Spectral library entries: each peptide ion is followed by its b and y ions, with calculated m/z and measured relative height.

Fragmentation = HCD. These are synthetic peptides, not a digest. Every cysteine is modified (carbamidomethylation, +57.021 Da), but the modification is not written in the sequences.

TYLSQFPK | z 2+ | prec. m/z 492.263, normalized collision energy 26
pk 244.166 14 y2
pk 265.118 34 b2
pk 360.208 1 y6^2+
pk 378.202 3 b3
pk 391.234 5 y3
pk 441.740 2 y7^2+
pk 519.293 4 y4
pk 606.325 38 y5
pk 719.409 100 y6
pk 882.472 7 y7

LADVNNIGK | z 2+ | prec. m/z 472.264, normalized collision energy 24
pk 147.113 3 y1
pk 185.128 45 b2
pk 204.134 9 y2
pk 300.155 14 b3
pk 317.218 2 y3
pk 380.203 1 y7^2+
pk 399.224 2 b4
pk 415.722 2 y8^2+
pk 431.261 3 y4
pk 545.304 18 y5
pk 627.310 2 b6
pk 644.373 16 y6
pk 740.394 1 b7
pk 759.400 100 y7
pk 830.437 44 y8

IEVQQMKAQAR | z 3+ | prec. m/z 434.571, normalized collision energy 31
pk 175.119 37 y1
pk 243.134 41 b2
pk 246.156 8 y2
pk 287.177 4 y5^2+
pk 342.202 1 b3
pk 352.697 4 y6^2+
pk 374.215 14 y3
pk 416.727 13 y7^2+
pk 429.231 56 b7^2+
pk 445.252 46 y4
pk 480.756 31 y8^2+
pk 530.290 100 y9^2+
pk 573.347 37 y5
pk 594.811 83 y10^2+
pk 704.387 34 y6
pk 832.446 39 y7
pk 960.504 9 y8

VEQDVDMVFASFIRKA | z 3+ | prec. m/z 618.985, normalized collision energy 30
pk 218.150 7 y2
pk 229.118 84 b2
pk 317.705 2 y5^2+
pk 357.177 8 b3
pk 361.221 7 y6^2+
pk 374.251 14 y3
pk 396.740 8 y7^2+
pk 470.274 27 y8^2+
pk 472.204 10 b4
pk 487.335 15 y4
pk 519.808 17 y9^2+
pk 585.329 22 y10^2+
pk 634.404 22 y5
pk 642.842 58 y11^2+
pk 686.299 8 b6
pk 692.376 31 y12^2+
pk 721.436 57 y6
pk 749.890 51 y13^2+
pk 792.473 62 y7
pk 813.919 89 y14^2+
pk 817.340 14 b7
pk 878.440 38 y15^2+
pk 916.408 5 b8
pk 939.541 100 y8
pk 1038.609 28 y9
pk 1169.650 10 y10
pk 1284.677 15 y11
pk 1383.745 4 y12